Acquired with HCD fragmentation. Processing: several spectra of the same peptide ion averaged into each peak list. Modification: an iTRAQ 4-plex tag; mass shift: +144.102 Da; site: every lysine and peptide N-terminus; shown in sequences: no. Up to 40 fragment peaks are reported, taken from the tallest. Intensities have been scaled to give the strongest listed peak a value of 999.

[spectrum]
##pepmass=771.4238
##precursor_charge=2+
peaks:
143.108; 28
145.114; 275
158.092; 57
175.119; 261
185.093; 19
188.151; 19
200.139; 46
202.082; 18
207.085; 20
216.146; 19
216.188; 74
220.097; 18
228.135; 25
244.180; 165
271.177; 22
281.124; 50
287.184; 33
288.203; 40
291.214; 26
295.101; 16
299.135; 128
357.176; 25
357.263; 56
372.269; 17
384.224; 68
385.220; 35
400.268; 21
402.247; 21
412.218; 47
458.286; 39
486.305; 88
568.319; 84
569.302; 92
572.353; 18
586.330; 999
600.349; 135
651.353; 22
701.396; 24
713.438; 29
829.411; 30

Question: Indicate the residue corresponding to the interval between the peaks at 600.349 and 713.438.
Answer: With a residue mass of 113.084, leucine or isoleucine (L/I) matches the gap of 113.089.

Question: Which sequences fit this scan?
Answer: VLENLGADPSNIR
Match probability: 99%

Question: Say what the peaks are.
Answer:
  158.09 y1-NH3
  175.12 y1
  185.09 int PS
  200.14 int NL-CO
  202.08 int SN
  216.19 a1
  228.14 int NL
  244.18 b1
  271.18 y2-NH3
  281.12 int PSN-H2O
  288.20 y2
  299.14 int PSN
  357.18 int LEN
  357.26 b2
  385.22 y3-NH3
  402.25 y3
  412.22 int PSNI
  486.31 b3
  568.32 y5-H2O
  569.30 y5-NH3
  572.35 a4
  586.33 y5
  600.35 b4
  713.44 b5
  829.41 y8

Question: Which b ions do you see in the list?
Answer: b1, b2, b3, b4 and b5.

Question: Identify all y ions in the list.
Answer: y1, y2, y3, y5 and y8.

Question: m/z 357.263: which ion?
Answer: Identity of m/z 357.263: b2 - the first 2 residues (VL), charge 1+.

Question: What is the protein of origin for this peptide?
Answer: Chaperone protein ClpC1, chloroplastic (CLPC1, Q9FI56), residues 216 to 228; number of other genes with the same peptide: 1.